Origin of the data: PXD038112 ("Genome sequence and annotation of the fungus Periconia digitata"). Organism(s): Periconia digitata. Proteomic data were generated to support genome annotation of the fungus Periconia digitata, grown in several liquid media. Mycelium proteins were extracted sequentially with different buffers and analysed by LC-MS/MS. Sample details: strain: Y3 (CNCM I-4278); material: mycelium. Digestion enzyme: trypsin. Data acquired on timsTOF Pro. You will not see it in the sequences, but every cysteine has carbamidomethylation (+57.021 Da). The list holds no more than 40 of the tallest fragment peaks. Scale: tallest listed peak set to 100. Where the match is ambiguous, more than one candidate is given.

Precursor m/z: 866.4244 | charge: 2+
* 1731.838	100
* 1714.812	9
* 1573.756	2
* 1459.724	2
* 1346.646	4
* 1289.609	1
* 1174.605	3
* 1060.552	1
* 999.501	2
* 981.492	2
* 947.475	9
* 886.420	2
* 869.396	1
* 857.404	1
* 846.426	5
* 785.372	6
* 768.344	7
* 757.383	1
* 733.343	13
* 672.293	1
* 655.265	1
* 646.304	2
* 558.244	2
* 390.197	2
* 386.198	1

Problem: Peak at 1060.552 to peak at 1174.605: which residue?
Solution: The observed gap, 114.053, agrees with the residue mass of asparagine (N), 114.043.

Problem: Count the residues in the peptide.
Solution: Its length is 17 residues.

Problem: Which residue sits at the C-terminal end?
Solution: Lysine, symbol K.

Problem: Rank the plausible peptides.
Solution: TGNLGDNITISQQADGK 99%

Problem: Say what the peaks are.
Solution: 386.198 = b(4)+; 390.197 = y(4)+; 558.244 = b(6)+; 646.304 = y(6)+; 655.265 = b(7)-NH3+; 672.293 = b(7)+; 733.343 = y(7)+; 768.344 = b(8)-NH3+; 785.372 = b(8)+; 846.426 = y(8)+; 857.404 = prec-H2O++; 869.396 = b(9)-NH3+; 886.420 = b(9)+; 947.475 = y(9)+; 981.492 = b(10)-H2O+; 999.501 = b(10)+; 1060.552 = y(10)+; 1174.605 = y(11)+; 1289.609 = y(12)+; 1346.646 = y(13)+; 1459.724 = y(14)+; 1573.756 = y(15)+; 1731.838 = prec+

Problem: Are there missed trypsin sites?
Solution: No, none.

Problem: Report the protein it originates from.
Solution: Ribosomal protein L22e (PDIGIT_LOCUS2959, A0A9W4XFG2), residues 51 to 67.